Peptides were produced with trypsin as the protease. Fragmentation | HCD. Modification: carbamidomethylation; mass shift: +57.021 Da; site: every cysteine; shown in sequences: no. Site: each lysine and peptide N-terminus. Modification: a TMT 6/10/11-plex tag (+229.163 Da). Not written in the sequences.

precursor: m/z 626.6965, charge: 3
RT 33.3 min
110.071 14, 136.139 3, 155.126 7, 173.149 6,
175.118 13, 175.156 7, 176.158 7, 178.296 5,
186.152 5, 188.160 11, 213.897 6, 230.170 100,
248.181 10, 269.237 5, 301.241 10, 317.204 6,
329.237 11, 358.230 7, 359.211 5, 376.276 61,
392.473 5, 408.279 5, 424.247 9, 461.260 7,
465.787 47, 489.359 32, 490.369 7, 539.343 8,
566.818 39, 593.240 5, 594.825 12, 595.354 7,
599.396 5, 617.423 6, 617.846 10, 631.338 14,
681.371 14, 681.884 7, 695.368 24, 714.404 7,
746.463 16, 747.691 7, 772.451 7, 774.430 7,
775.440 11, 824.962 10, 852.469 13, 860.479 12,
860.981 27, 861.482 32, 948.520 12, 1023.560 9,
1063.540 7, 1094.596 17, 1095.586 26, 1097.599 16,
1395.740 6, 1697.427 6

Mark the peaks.
- 376.276: y1 +K
- 489.359: y2 +I
- 617.423: y3 +Q
- 746.463: y4 +E
- 861.482: y5 +D
- 948.520: y6 +S
- 1063.540: y7 +D
- 775.440: y9^2 +KE
- 329.237: b1 +V
- 408.279: b3^2 +KE
- 465.787: b4^2 +D
- 566.818: b6^2 +SD
- 631.338: b7^2 +E
- 695.368: b8^2 +Q
- 301.241: a1
- 230.170: tag ion

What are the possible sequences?
VKEDSDEQIK
Estimated probability: 99%
Other possibilities: none close

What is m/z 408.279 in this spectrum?
Peak m/z 408.279 -> b3^2: the first 3 residues (VKE), charge 2+.

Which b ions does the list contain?
b1, b3, b4, b6, b7 and b8.

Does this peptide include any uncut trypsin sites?
1, located after K2.

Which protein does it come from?
Uveal autoantigen with coiled-coil domains and ankyrin repeats (UACA, Q9BZF9, Homo sapiens), residues 484 to 493; number of other genes with the same peptide: 1.